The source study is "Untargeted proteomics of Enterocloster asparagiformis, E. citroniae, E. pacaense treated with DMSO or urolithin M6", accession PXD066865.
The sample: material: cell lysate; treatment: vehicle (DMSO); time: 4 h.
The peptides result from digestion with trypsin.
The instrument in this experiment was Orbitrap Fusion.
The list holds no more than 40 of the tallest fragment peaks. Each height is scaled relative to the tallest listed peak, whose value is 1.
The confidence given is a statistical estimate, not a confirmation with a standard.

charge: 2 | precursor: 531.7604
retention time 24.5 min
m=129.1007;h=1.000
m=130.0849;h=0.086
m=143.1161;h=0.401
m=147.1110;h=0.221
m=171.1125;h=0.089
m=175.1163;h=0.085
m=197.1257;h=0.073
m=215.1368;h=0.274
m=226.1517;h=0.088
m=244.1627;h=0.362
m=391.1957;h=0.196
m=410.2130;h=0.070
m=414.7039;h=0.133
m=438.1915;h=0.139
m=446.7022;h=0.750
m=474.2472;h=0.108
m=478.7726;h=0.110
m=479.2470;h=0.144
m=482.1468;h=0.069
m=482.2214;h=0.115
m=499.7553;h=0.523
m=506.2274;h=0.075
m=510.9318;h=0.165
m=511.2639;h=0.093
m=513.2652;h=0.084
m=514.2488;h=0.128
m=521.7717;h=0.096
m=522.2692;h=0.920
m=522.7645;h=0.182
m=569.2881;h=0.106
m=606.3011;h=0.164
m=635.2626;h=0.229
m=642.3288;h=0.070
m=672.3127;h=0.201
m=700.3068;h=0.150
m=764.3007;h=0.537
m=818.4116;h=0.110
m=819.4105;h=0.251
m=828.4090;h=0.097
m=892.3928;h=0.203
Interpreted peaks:
ion	m/z
y1 +K	147.1110
y2 +P	244.1627
y3 +M[Oxidation]	391.1957
y5 +ED	635.2626
y6 +E	764.3007
y7 +K	892.3928
y7^2	446.7022
b2 +GL	171.1125
b6	672.3127
y1-H2O	129.1007
y1-NH3	130.0849
y2-H2O	226.1517
y6-CH4SO	700.3068
y7-CH4SO^2	414.7039
y7-NH3^2	438.1915
a2	143.1161
precursor-CH4SO^2	499.7553
What it could be:
* GLKEEDM[Oxidation]PK	0.99
Mods: oxidation on M7 | Intensity explained: 60% | Cleavages seen: 6 of 8 | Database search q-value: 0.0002 | Observed mass: 1061.506 Da | Stretches of unproven order: G1-L2, E5-D6